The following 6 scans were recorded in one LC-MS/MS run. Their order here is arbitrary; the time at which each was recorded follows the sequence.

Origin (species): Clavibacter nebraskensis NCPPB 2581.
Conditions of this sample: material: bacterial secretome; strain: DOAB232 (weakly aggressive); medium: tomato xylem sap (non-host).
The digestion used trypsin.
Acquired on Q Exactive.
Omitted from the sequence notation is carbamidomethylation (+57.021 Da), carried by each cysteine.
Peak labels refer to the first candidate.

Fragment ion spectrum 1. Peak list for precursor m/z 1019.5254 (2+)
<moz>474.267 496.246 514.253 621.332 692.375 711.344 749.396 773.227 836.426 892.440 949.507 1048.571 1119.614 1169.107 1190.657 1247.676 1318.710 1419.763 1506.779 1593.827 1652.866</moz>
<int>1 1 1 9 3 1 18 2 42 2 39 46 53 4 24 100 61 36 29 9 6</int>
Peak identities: y4 at 474.267; y5 +F at 621.332; y6 +A at 692.375; y7 +G at 749.396; y8 +S at 836.426; y9 +I at 949.507; y10 +V at 1048.571; y11 +A at 1119.614; y12 +A at 1190.657; y13 +G at 1247.676; y14 +A at 1318.710; y15 +T at 1419.763; y16 +S at 1506.779; y17 +S at 1593.827; b5-H2O at 514.253
Likeliest peptide: LETTSSTAGAAVISGAFQQAK
Confidence in the match: 0.99
tR = 45.6 min

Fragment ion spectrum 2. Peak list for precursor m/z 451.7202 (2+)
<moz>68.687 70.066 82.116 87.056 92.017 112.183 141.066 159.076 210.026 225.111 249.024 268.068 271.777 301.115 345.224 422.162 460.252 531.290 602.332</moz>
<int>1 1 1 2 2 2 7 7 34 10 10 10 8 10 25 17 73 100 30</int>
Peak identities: y3 +VAR at 345.224; y4 +D at 460.252; y5 +A at 531.290; y6 +A at 602.332; b3 +ADN at 301.115; a2 at 159.076; imm N at 87.056
Likeliest peptide: ADNAADVAR
Confidence in the match: 0.99
tR = 12.0 min

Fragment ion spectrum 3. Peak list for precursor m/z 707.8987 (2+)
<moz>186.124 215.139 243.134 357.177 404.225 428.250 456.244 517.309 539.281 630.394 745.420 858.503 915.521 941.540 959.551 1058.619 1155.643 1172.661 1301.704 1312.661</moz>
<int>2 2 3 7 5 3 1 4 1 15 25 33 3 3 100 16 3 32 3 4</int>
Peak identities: y4 at 404.225; y5 +L at 517.309; y6 +L at 630.394; y7 +D at 745.420; y8 +L at 858.503; y9 +T at 959.551; y10 +V at 1058.619; y11 +N at 1172.661; y12 +E at 1301.704; b2 +LE at 243.134; b3 +N at 357.177; b4 +V at 456.244; y9-H2O at 941.540; y11-NH3 at 1155.643; b5-H2O at 539.281; a2 at 215.139; a4 at 428.250
Likeliest peptide: LENVTLDLLGTAR
Confidence in the match: 0.99
tR = 52.1 min

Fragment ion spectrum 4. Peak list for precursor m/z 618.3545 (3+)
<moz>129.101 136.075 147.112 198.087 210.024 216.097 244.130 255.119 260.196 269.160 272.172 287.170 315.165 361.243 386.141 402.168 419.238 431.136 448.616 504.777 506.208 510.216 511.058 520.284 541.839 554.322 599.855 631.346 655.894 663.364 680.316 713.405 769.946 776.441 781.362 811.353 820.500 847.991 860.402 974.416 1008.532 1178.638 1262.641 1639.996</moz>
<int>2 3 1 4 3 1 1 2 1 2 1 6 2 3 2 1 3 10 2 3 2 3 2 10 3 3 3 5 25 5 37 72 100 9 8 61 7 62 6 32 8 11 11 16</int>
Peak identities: y1 +K at 147.112; y2 +L at 260.196; y3 +T at 361.243; y10++ at 541.839; y12++ +LD at 655.894; y13++ +D at 713.405; y14++ +I at 769.946; y16++ +GV at 847.991; b3 +ASG at 216.097; b4 +V at 315.165; y1-H2O at 129.101; b3-H2O at 198.087; a4 at 287.170; SGV internal at 244.130
Likeliest peptide: ASGVIDLDRPIANVATLK
Confidence in the match: 0.99
tR = 47.7 min

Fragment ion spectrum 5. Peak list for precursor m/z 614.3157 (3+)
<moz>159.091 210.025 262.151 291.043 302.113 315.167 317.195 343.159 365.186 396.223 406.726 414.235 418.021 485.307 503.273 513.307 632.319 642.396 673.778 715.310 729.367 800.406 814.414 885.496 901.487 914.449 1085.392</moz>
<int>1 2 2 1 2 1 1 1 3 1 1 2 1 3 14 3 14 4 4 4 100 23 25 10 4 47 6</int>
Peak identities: y3 +AAR at 317.195; y4 +W at 503.273; y5 +E at 632.319; y6 +P at 729.367; y6++ at 365.186; y7 +A at 800.406; y8 +N at 914.449; b5 at 414.235; b6 +V at 513.307; b8 +WD at 814.414; b5-H2O at 396.223; a6 at 485.307; WD internal at 302.113; TGVG internal at 315.167; DIN internal at 343.159; imm W at 159.091
Likeliest peptide: VTGVGVWDINAPEWAAR
Confidence in the match: 0.98
tR = 55.1 min

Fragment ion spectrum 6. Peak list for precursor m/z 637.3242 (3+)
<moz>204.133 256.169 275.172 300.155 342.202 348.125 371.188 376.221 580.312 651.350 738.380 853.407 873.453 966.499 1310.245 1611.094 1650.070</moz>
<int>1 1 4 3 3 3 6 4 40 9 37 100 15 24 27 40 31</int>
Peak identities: y2 +GK at 204.133; y3 +A at 275.172; y4 +T at 376.221; y6 +GF at 580.312; y7 +A at 651.350; y8 +S at 738.380; y9 +D at 853.407; y10 +I at 966.499; b3 +AAL at 256.169; b4 +D at 371.188; b8 at 873.453; ALD internal at 300.155; LDL internal at 342.202; M[+15.9949]EA internal at 348.125
Likeliest peptide: AALDLLM[+15.9949]EAIDSAGFTAGK
Confidence in the match: 0.99
tR = 67.8 min